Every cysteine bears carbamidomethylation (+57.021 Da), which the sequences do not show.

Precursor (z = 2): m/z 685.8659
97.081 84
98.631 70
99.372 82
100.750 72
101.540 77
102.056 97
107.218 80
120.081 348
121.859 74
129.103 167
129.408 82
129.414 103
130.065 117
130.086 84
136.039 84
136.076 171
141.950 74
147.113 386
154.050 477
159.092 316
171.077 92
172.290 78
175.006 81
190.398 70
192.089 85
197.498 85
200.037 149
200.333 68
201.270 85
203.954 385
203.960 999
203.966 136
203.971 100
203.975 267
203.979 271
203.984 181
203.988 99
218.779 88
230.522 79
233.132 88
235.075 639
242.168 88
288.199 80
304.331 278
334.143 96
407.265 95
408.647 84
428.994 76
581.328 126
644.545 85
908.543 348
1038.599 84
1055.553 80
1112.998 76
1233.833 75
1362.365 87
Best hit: SM(+15.99)VETLLSSFLK, probability 99%
Mods: oxidation on M2
Molecular formula: C61H103N13O20S
Monoisotopic mass: 1369.7163 Da
Precursor mass error: +0.7 ppm
Intensity explained: 28%
Bonds covered: 6 of 11
Observed mass: 1369.717 Da
Ion assignments:
  235.075 b2
  147.113 y1
  120.081 immonium F
  908.543 y8
  129.103 y1-H2O
  581.328 y5
  102.056 immonium E
  334.143 b3
  407.265 y3
  171.077 b2-CH4SO
  130.086 y1-NH3

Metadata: The protease used was trypsin. Spectra were acquired on Q Exactive.